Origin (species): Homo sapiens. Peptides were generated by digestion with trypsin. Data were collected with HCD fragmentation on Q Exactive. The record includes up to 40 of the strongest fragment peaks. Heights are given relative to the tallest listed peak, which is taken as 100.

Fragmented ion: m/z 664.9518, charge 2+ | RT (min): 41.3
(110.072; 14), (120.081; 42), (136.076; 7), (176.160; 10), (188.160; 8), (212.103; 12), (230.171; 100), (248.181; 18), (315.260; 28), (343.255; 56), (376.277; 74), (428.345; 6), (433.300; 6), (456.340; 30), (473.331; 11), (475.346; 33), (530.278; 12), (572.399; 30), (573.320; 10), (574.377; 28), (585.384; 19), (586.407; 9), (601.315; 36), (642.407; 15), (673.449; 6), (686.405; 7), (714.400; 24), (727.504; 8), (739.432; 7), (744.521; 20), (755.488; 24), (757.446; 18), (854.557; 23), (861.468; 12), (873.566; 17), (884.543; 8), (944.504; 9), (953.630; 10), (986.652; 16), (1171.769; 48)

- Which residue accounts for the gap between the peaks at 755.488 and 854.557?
  The two peaks differ by 99.069; this matches valine (V), residue mass 99.068.

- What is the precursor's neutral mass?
  Using (m/z − 1.00728) × 2, the mass is 1327.889 Da.

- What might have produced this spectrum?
  (tmt)-LIEGLVVK(tmt) 99%

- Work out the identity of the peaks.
  cleaved tag at 230.171 | a(1) at 315.260 | b(1) at 343.255 | y(1) at 376.277 | a(2) at 428.345 | b(2) at 456.340 | y(2) at 475.346 | b(3) at 585.384 | b(4) at 642.407 | y(5) at 744.521 | b(5) at 755.488 | b(6) at 854.557 | y(6) at 873.566 | b(7) at 953.630 | y(7) at 986.652

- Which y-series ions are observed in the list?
  y1, y2, y5, y6 and y7.

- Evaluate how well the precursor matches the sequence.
  Error in ppm: +3.4 (calculated m/z 664.9495).

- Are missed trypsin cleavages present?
  No missed cleavages.